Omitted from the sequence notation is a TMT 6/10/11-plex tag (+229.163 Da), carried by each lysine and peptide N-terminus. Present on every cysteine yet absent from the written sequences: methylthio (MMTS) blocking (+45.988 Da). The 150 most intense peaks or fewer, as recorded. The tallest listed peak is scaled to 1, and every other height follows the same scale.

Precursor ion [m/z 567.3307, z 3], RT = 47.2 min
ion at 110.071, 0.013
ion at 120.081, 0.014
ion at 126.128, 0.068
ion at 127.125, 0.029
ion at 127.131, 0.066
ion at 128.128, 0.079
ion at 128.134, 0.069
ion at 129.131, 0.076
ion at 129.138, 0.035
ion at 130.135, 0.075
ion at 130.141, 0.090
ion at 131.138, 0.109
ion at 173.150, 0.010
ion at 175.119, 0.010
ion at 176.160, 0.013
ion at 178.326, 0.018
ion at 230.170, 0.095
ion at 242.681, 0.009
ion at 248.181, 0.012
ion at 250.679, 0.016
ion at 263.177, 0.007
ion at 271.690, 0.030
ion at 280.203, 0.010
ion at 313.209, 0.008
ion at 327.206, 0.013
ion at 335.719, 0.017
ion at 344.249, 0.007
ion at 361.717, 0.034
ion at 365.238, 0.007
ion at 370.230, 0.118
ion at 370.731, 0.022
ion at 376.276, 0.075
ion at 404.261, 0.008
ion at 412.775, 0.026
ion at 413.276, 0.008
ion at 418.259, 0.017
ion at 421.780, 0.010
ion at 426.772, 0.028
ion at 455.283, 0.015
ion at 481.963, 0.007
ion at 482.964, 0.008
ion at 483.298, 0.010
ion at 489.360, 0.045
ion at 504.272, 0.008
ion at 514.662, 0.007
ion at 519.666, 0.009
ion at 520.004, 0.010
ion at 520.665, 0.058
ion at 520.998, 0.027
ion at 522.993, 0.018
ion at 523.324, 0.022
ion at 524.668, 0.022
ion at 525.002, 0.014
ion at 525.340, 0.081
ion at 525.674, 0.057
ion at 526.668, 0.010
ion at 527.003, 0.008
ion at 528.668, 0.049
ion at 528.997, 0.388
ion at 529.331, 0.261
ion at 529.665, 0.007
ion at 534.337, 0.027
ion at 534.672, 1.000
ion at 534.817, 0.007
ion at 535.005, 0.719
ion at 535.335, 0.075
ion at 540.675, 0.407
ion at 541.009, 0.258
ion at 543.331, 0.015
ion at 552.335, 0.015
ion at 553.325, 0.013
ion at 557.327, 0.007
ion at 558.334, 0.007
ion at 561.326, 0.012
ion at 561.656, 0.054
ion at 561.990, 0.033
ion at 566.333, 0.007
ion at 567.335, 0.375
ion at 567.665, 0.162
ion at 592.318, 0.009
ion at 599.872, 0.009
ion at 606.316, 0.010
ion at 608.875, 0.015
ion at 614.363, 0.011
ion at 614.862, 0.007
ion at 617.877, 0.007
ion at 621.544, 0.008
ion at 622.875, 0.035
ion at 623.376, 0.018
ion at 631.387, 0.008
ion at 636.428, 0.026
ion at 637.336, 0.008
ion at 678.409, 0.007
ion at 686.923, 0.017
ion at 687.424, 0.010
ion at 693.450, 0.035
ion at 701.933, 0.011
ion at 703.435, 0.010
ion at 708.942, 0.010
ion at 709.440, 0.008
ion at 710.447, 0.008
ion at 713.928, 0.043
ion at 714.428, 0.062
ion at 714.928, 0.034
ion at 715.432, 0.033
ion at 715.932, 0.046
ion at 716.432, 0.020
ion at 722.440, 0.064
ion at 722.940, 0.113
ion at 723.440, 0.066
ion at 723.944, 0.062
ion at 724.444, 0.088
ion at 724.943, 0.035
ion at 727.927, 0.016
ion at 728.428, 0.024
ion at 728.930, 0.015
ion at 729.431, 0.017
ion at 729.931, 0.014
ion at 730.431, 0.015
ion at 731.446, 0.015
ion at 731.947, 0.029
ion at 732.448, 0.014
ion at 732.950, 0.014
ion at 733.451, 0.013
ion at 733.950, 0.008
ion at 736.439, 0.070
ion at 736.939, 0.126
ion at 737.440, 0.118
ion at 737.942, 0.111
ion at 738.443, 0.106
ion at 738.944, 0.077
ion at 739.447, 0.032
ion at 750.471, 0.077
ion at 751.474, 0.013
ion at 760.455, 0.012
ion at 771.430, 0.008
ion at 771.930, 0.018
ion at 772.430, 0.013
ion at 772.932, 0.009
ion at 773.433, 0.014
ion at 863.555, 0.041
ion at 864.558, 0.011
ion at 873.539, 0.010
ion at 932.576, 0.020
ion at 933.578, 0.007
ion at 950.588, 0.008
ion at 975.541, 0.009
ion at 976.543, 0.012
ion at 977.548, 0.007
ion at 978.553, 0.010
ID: RRQS(ph)LGGFLK
Confidence: 99%
Elemental formula: C67[13C]8H129N20[15N]2O20P; Monoisotopic mass: 1698.9700 Da; Error: +0.1 ppm; Backbone bonds with an ion: 8 of 9; Source protein: Breast carcinoma-amplified sequence 1 homolog (Bcas1, Q80YN3); Observed mass: 1698.970 Da
Annotated peaks:
534.672	parent-H3PO4+++
535.005	parent-H3PO4+++ iso1
567.335	parent+++
567.665	parent+++ iso1
370.230	b4-H3PO4++
131.138	reporter ion
230.170	whole tag
130.141	reporter ion
128.128	reporter ion
750.471	y5
129.131	reporter ion
376.276	y1
130.135	reporter ion
535.335	parent-H3PO4+++ iso2
128.134	reporter ion
126.128	reporter ion
127.131	reporter ion
561.656	parent-NH3+++
489.360	y2
863.555	y6
693.450	y4
129.138	reporter ion
561.990	parent-NH3+++ iso1
271.690	b2++
127.125	reporter ion
426.772	b5-H3PO4++
636.428	y3
370.731	b4-H3PO4++ iso1
932.576	y7-H3PO4
335.719	b3++
608.875	y9-H3PO4++
455.283	b6-H3PO4++
120.081	imm. F
751.474	y5 iso1
327.206	b3-NH3++
561.326	parent-H2O+++
864.558	y6 iso1
606.316	b8++
504.272	b6++
557.327	b8-H3PO4++
933.578	y7-H3PO4 iso1
263.177	b2-NH3++

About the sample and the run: The sample is from Mus musculus. The sample: strain: C57BL/6J; material: quadriceps muscle; extract: TiO2 phosphopeptide enrichment (acetyl-lysine flow-through); sex: male; mixed groups: young, aged, aged + Corylin, pooled reference. Protease for the digest: trypsin. Tandem mass spectra were obtained on Orbitrap Fusion Lumos.